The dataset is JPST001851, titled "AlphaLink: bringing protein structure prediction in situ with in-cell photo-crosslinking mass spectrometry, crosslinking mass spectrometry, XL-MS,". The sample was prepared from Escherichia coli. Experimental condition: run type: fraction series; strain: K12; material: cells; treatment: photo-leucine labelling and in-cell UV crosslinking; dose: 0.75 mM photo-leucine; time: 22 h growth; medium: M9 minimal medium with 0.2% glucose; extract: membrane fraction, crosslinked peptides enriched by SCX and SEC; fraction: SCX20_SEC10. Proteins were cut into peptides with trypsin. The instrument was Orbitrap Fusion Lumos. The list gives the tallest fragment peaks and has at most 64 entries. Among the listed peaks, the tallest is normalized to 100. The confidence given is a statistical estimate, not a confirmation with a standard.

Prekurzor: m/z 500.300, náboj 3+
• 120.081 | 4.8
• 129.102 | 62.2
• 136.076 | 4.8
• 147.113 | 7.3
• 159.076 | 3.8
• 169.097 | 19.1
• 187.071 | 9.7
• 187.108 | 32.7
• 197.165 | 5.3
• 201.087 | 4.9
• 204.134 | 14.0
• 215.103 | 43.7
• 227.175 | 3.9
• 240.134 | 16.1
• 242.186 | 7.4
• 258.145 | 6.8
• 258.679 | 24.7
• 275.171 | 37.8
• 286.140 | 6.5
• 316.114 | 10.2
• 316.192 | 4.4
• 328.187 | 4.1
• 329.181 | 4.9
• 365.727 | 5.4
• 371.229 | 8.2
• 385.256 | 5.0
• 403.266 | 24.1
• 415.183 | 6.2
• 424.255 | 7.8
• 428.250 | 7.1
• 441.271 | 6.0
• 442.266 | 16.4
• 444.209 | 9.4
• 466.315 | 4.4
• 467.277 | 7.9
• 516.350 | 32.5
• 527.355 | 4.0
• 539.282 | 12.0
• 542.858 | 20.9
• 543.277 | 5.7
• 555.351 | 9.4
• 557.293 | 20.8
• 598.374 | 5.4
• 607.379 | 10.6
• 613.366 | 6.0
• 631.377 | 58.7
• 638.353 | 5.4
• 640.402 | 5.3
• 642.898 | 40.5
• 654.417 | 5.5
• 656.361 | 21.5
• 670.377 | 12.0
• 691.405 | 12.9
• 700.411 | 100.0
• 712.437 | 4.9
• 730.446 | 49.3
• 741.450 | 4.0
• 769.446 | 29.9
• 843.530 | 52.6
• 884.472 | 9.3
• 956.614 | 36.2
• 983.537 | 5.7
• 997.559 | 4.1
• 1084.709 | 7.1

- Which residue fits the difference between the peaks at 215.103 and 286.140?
  A residue mass of 71.037, that of alanine (A), matches the observed gap of 71.037.

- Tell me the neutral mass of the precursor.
  A neutral mass of 1497.878 Da follows from (m/z − 1.00728) × 3.

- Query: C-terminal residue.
  K = lysine.

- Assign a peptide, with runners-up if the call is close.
  VDAEKLLVDLKAGK
Chance of being right: 0.99

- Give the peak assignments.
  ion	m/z
y1-H2O	129.102
y1	147.113
int(DA-CO)	159.076
int(DA)	187.071
a2	187.108
int(AE)	201.087
y2	204.134
b2	215.103
int(LL)	227.175
int(KL)	242.186
a3	258.145
y5 2+	258.679
y3	275.171
b3	286.140
int(DAE)	316.114
y6 2+	316.192
int(LVD)	328.187
int(AEK)	329.181
y7 2+	365.727
int(EKL)	371.229
y4-H2O	385.256
y4	403.266
b4	415.183
int(DLKA)	428.250
int(LLVD)	441.271
int(AEKL)	442.266
int(DAEK)	444.209
y13 3+	467.277
y5	516.350
y10 2+	542.858
b5	543.277
y11-H2O 2+	598.374
y11 2+	607.379
y6-H2O	613.366
y6	631.377
b6-H2O	638.353
y12 2+	642.898
b6	656.361
y13-H2O 2+	691.405
y13 2+	700.411
y7-H2O	712.437
y7	730.446
a7	741.450
b7	769.446
y8	843.530
y9	956.614
b9	983.537
y10	1084.709